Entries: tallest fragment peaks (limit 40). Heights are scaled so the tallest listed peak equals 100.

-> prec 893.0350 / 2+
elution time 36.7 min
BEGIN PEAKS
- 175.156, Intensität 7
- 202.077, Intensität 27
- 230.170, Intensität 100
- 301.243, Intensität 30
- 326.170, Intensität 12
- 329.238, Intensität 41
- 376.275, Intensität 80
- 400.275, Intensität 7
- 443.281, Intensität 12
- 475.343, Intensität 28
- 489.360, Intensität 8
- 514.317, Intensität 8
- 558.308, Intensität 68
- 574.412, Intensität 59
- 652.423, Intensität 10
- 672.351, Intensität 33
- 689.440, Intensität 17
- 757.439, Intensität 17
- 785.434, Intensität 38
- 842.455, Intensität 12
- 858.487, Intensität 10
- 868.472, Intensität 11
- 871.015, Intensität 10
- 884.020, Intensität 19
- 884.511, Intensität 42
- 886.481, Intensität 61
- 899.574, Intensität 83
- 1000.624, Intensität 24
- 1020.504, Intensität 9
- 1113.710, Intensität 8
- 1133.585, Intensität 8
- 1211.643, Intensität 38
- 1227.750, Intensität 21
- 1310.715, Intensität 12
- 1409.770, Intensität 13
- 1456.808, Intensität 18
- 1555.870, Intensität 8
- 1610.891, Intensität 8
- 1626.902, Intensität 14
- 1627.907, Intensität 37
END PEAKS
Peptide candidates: {"(+229.16)-VNDNLTPLDVVK(+229.16)": 0.90}
Formula: C74[13C]8H139N17[15N]2O24 | Calculated monoisotopic mass: 1784.0449 Da | Precursor mass error: +5.9 ppm | Share of listed intensity explained: 84% | Cleavages seen: 10 of 11 | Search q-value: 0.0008
Annotation: whole tag at 230.170; a1 at 301.243; internal PLD at 326.170; b1 at 329.238; y1 at 376.275; b2 at 443.281; y2 at 475.343; b3 at 558.308; y3 at 574.412; b4 at 672.351; y4 at 689.440; a5 at 757.439; b5 at 785.434; a6 at 858.487; b6-18 at 868.472; prec-18^2+ at 884.020; prec-17^2+ at 884.511; b6 at 886.481; y6 at 899.574; y7 at 1000.624; y8 at 1113.710; b9 at 1211.643; y9 at 1227.750; b10 at 1310.715; b11 at 1409.770; y11 at 1456.808

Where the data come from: The sample was taken from Chryseobacterium sp. P567. Recorded for this sample: strain: WX1; material: cells; time: 24 h; medium: doxycycline degradation medium. The protein sample was treated with trypsin for digestion. Fragmentation was carried out by HCD, with Orbitrap Exploris 480 as the instrument.